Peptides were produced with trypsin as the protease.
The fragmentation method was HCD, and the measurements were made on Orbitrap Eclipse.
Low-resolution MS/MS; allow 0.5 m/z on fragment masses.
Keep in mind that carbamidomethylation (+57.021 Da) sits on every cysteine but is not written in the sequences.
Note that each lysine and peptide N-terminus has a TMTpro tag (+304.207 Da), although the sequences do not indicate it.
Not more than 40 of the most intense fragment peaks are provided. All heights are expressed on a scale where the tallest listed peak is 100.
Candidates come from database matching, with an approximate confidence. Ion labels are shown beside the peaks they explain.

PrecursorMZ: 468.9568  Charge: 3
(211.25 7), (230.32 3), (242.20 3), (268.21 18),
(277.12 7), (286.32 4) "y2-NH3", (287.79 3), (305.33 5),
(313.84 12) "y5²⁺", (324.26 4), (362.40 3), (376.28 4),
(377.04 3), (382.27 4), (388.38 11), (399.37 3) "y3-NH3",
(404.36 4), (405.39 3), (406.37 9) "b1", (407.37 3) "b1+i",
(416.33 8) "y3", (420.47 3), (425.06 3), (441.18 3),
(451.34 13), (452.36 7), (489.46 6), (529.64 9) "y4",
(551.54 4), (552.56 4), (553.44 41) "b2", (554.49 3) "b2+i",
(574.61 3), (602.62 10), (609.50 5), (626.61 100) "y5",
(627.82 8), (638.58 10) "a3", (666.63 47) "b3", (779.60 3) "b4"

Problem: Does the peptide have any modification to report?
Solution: Yes. Reportable: oxidation on M2.

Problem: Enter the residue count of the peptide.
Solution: A total of 9 residues.

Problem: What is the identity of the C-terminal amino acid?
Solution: It is arginine (R).

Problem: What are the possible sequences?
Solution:
* TM(ox)LLPLLQR | 0.99

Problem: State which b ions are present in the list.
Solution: b1, b2, b3 and b4.

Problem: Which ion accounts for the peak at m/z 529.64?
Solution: m/z 529.64 is due to y4, that is, the last 4 residues (LLQR), charge 1+.

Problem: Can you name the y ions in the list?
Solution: y3, y4 and y5.

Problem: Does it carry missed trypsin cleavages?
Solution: Missed sites: 0.